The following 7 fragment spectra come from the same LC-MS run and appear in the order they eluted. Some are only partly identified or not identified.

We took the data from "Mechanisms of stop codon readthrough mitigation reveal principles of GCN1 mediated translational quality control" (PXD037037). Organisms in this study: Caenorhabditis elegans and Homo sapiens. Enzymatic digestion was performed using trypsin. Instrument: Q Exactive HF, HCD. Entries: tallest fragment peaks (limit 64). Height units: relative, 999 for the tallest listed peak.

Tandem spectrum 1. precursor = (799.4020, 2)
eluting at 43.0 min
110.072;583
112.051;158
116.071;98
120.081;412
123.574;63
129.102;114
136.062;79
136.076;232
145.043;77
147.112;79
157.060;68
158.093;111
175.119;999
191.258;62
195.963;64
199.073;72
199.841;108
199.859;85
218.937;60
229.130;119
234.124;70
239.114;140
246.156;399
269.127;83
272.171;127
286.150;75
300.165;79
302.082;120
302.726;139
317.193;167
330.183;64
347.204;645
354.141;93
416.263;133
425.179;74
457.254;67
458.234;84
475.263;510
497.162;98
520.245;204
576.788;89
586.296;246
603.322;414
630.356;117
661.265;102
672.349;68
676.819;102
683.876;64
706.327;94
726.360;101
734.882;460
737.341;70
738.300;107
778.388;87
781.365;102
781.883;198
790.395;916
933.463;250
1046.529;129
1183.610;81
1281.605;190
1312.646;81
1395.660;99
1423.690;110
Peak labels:
m/z 110.072: imm H
m/z 158.093: y(1)-NH3
m/z 175.119: y(1)
m/z 229.130: y(2)-NH3
m/z 246.156: y(2)
m/z 269.127: b(2)-NH3
m/z 286.150: b(2)
m/z 300.165: y(3)-NH3
m/z 317.193: y(3)
m/z 458.234: y(9)-H2O++
m/z 520.245: b(9)++
m/z 576.788: b(10)++
m/z 630.356: y(6)
m/z 676.819: b(12)++
m/z 726.360: y(13)-NH3++
m/z 734.882: y(13)++
m/z 790.395: prec-H2O++
m/z 933.463: y(9)
m/z 1183.610: y(11)
m/z 1281.605: b(11)
m/z 1312.646: y(12)
m/z 1423.690: b(13)
Best hit: EREHLSSEALEAAR (confidence 99%)
PTMs: none
Formula: C65H108N22O25
Error: +2.4 ppm
Matched intensity: 48%
Source protein: Large ribosomal subunit protein uL16 (rpl-10L, Q09533)
Organism: Caenorhabditis elegans

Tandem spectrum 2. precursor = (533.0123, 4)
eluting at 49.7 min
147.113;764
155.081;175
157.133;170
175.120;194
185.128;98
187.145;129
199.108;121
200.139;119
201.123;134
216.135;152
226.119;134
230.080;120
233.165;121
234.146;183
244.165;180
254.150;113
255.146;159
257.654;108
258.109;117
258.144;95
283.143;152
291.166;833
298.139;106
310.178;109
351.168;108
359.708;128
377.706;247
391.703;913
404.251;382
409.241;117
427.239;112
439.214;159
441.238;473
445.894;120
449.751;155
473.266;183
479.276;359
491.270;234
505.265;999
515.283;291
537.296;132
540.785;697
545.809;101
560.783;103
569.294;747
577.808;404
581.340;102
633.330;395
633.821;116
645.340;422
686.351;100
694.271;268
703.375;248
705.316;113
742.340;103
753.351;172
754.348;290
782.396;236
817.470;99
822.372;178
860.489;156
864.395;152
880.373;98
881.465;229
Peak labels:
m/z 147.113: y(1)
m/z 216.135: y(2)-H2O
m/z 234.146: y(2)
m/z 257.654: y(5)-H2O++
m/z 258.109: int. AGQ[Deamidated]
m/z 258.144: y(5)-NH3++
m/z 291.166: y(3)
m/z 391.703: b(6)++
m/z 404.251: y(4)
m/z 441.238: b(7)++
m/z 505.265: b(8)++
m/z 515.283: y(5)-NH3
m/z 540.785: b(9)++
m/z 560.783: b(10)-NH3++
m/z 569.294: b(10)++
m/z 581.340: b(5)-CH4SO
m/z 633.821: b(11)++
m/z 645.340: b(5)
m/z 686.351: y(7)-NH3
m/z 703.375: y(7)
m/z 705.316: b(12)-NH3++
m/z 742.340: b(13)++
m/z 782.396: b(6)
m/z 817.470: b(7)-CH4SO
m/z 881.465: b(7)
Best hit: M[Oxidation]REIVHVQAGQ[Deamidated]C[Carbamidomethyl]GNQIGSK (confidence 50%); M[Oxidation]REIVHVQAGQC[Carbamidomethyl]GN[Deamidated]QIGSK (confidence 40%); M[Oxidation]REIVHVQAGQC[Carbamidomethyl]GNQ[Deamidated]IGSK (confidence 10%)
The fragments leave the site open.

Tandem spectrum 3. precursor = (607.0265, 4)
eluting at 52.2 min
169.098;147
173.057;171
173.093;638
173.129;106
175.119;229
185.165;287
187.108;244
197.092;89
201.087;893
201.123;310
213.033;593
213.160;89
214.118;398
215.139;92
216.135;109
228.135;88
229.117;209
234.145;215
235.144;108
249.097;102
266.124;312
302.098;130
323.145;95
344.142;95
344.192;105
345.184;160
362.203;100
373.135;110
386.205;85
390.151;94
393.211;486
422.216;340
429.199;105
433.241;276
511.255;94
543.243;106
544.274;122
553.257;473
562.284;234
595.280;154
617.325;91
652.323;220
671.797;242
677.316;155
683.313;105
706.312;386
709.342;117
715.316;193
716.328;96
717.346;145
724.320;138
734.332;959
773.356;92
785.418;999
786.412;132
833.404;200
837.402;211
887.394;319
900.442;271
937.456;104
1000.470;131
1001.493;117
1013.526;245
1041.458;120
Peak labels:
m/z 173.057: int. GD
m/z 173.093: y(3)-NH3++
m/z 201.087: int. EA
m/z 216.135: y(2)-H2O
m/z 234.145: y(2)
m/z 249.097: b(2)-NH3
m/z 266.124: b(2)
m/z 302.098: int. GDE
m/z 323.145: b(3)
m/z 344.192: y(3)-H2O
m/z 362.203: y(3)
m/z 373.135: int. GDEA
m/z 422.216: b(4)
m/z 433.241: y(4)
m/z 544.274: y(5)-H2O
m/z 553.257: b(5)
m/z 562.284: y(5)
m/z 652.323: b(6)
m/z 671.797: b(12)++
m/z 677.316: y(6)
m/z 706.312: b(13)-H2O++
m/z 709.342: b(7)
m/z 715.316: b(13)++
m/z 716.328: y(7)-H2O
m/z 734.332: y(7)
m/z 833.404: y(8)
m/z 887.394: y(16)++
m/z 1041.458: b(10)
Best hit: HQGVMVGM[Oxidation]GQK[Carboxymethyl]DSYVGDEAQSK (confidence 70%)

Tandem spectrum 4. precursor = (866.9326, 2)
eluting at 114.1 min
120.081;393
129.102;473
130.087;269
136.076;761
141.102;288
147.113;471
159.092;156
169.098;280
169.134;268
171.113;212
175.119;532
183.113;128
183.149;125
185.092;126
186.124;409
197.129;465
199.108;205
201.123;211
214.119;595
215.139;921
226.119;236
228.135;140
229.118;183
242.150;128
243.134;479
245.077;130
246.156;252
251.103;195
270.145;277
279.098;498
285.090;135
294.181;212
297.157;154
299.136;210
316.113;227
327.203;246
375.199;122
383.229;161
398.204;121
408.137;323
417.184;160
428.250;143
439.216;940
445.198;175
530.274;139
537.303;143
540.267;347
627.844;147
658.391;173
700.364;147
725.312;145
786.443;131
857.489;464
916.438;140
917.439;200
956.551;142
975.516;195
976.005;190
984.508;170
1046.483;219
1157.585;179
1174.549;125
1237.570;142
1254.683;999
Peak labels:
m/z 120.081: imm F
m/z 129.102: y(1)-H2O
m/z 130.087: y(1)-NH3
m/z 147.113: y(1)
m/z 171.113: a(2)
m/z 199.108: b(2)
m/z 242.150: a(3)
m/z 270.145: b(3)
m/z 294.181: y(2)
m/z 383.229: b(4)
m/z 725.312: y(6)
Best hit: TPALIFEHVN[Deamidated]NSDFK (confidence 35%); TPALIFEHVNN[Deamidated]SDFK (confidence 30%)
The fragments leave the site open.

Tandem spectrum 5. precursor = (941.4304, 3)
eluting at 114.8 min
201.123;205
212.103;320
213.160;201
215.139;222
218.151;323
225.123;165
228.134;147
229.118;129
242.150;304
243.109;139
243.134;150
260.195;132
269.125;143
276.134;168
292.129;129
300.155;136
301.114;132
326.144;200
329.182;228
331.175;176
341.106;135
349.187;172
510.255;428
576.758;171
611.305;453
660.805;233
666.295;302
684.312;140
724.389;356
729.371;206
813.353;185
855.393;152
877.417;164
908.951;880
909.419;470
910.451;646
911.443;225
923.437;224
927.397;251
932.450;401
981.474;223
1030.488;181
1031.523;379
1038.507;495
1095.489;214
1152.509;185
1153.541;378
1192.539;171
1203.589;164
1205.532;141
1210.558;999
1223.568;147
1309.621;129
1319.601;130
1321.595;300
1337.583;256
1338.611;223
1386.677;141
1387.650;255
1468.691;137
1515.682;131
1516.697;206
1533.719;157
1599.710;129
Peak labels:
m/z 201.123: y(2)-NH3
m/z 212.103: b(3)
m/z 215.139: int. LT
m/z 218.151: y(2)
m/z 225.123: int. EL-H2O
m/z 243.109: int. GAGG
m/z 243.134: int. EL
m/z 269.125: b(4)
m/z 276.134: int. FQ
m/z 300.155: int. GEL
m/z 301.114: int. QGN[Deamidated]
m/z 326.144: b(5)
m/z 329.182: y(3)-H2O
m/z 510.255: y(4)
m/z 611.305: y(5)
m/z 660.805: y(13)-H2O++
m/z 666.295: b(9)-H2O
m/z 684.312: b(9)
m/z 724.389: y(6)
m/z 813.353: b(10)
m/z 855.393: y(18)-H2O++
m/z 910.451: y(8)
m/z 927.397: b(12)
m/z 1038.507: y(10)
m/z 1095.489: b(14)
m/z 1152.509: b(15)
m/z 1153.541: y(11)
m/z 1192.539: y(12)-H2O
m/z 1205.532: b(16)-H2O
m/z 1210.558: y(12)
m/z 1321.595: y(13)-NH3
m/z 1337.583: b(18)
m/z 1338.611: y(13)
m/z 1599.710: y(16)
Best hit: GGPGGPGGFEGGPAGAGGFQGN[Deamidated]GAGELTYEAK (confidence 99%)
PTMs: deamidation on N22
Formula: C122H176N34O44
Error: +4.0 ppm
Matched intensity: 58%
Source protein: Transthyretin-like family protein (ttr-50, G5EE48)
Organism: Caenorhabditis elegans

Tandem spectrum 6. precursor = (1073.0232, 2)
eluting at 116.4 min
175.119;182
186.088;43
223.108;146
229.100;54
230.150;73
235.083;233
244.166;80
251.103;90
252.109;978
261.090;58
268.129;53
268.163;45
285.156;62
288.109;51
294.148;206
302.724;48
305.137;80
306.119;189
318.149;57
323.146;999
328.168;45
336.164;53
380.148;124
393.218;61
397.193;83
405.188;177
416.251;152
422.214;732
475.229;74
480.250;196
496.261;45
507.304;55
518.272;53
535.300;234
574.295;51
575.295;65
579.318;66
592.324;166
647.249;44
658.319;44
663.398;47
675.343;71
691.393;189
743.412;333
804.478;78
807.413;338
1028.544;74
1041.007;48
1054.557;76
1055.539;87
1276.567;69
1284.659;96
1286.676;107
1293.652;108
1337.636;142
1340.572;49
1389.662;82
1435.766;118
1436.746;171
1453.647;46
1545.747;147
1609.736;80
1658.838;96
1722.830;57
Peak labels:
m/z 229.100: int. PM
m/z 230.150: y(2)-CH4SO
m/z 235.083: b(2)-NH3
m/z 252.109: b(2)
m/z 294.148: y(2)
m/z 305.137: b(3)-H2O
m/z 306.119: b(3)-NH3
m/z 318.149: int. MVS
m/z 323.146: b(3)
m/z 328.168: int. PMV
m/z 393.218: y(3)
m/z 405.188: b(4)-NH3
m/z 416.251: y(4)-CH4SO
m/z 422.214: b(4)
m/z 480.250: y(4)
m/z 507.304: a(5)
m/z 518.272: b(5)-NH3
m/z 535.300: b(5)
m/z 575.295: b(6)-NH3
m/z 579.318: y(5)
m/z 592.324: b(6)
m/z 663.398: a(7)
m/z 691.393: b(7)
m/z 743.412: y(7)-CH4SO
m/z 804.478: b(8)
m/z 807.413: y(7)
m/z 1276.567: y(12)-CH4SO
m/z 1337.636: b(13)
m/z 1340.572: y(12)
m/z 1389.662: y(13)-CH4SO
m/z 1453.647: y(13)
m/z 1545.747: y(15)-CH4SO
m/z 1609.736: y(15)
m/z 1658.838: y(16)-CH4SO
m/z 1722.830: y(16)
Best hit: NHAVIGVLSDDTDPMVSVM[Oxidation]K via the M+1 peak (confidence 99%)
PTMs: oxidation on M19
Formula: C90H150N24O32S2
Matched intensity: 74%
Source protein: Probable 26S proteasome regulatory subunit 4 (rpt-2, O16368)
Organism: Caenorhabditis elegans

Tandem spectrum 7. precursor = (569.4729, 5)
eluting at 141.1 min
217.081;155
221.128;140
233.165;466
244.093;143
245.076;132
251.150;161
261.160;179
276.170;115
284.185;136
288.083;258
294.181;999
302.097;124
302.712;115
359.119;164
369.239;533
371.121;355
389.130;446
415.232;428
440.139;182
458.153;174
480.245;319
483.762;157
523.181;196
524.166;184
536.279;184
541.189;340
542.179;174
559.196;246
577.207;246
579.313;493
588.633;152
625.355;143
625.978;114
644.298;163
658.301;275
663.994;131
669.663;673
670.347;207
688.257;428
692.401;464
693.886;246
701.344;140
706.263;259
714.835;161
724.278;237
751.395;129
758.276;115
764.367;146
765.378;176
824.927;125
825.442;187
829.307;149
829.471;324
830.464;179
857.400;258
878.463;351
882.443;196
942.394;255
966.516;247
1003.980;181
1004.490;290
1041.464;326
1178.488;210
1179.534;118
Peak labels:
m/z 217.081: int. TN[Deamidated]
m/z 233.165: int. FL-CO
m/z 244.093: int. GGE
m/z 245.076: int. ED
m/z 251.150: int. HL
m/z 261.160: int. FL
m/z 276.170: y(2)-H2O
m/z 288.083: int. N[Deamidated]GD
m/z 294.181: y(2)
m/z 302.097: int. GED
m/z 359.119: int. GGED
m/z 389.130: int. TN[Deamidated]GD
m/z 415.232: y(7)++
m/z 458.153: b(5)-H2O
m/z 480.245: y(4)
m/z 483.762: y(8)++
m/z 559.196: b(6)-H2O
m/z 577.207: b(6)
m/z 579.313: y(5)
m/z 588.633: y(15)+++
m/z 625.355: y(11)++
m/z 669.663: y(18)+++
m/z 692.401: y(6)
m/z 693.886: y(12)++
m/z 706.263: b(7)-H2O
m/z 724.278: b(7)
m/z 751.395: y(13)++
m/z 824.927: y(14)++
m/z 882.443: y(15)++
m/z 966.516: y(8)
m/z 1003.980: y(18)++
m/z 1004.490: y(18)++ isotope
Best hit: STN[Deamidated]GDTFLGGEDFDHALVHHLVGEFK (confidence 90%)
PTMs: deamidation on N3
Formula: C127H183N33O42
Error: +2.9 ppm
Matched intensity: 56%
Source protein: Heat shock protein hsp-6 (hsp-6, P11141)
Organism: Caenorhabditis elegans